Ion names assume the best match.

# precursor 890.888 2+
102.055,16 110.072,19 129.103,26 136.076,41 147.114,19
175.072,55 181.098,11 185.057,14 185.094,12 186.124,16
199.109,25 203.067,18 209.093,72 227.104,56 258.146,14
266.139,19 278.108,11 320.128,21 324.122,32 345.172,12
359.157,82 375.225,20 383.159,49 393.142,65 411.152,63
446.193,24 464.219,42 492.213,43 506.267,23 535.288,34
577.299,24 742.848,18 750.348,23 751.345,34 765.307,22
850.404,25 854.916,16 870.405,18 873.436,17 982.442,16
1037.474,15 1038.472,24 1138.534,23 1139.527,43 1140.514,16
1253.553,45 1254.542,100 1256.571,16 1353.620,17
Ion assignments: y1 +K (147.114) | y3 +VE (375.225) | y4 +M (506.267) | y6 +DE (750.348) | y9 +GMV (1037.474) | y10 +T (1138.534) | y11 +D (1253.553) | b2 +EP (227.104) | y1-H2O (129.103) | y2-H2O (258.146) | b2-H2O (209.093) | b3-H2O (324.122) | b4-H2O (411.152) | a1 (102.055) | a2 (199.109)
Proposed peptide: EPDSVDTGMVDEMVEK (confidence 99%)
Molecular formula: C72H117N17O31S2; Theoretical neutral mass: 1779.7543 Da; Explained intensity: 32%; Bond coverage: 8 of 15; Species: Saccharomyces cerevisiae; Order taken from the database: E1-P2, D3-V5, G8-V10, D11-E12, V14-E15

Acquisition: Sample origin: Saccharomyces cerevisiae. Percoll-gradient purified mitochondria from YPGlyA-grown cells, guanidine lysis, acetone precipitation, tryptic digestion; Evosep One with Orbitrap Exploris 480, DDA positive mode; searches include phosphoadenosine (HKSTY) and phosphorylation variable modifications. Experimental condition: material: mitochondria; genotype: wild type; method: Orbitrap Exploris 480, DDA positive mode. Cleavage enzyme: trypsin. Note that fragmentation was by HCD.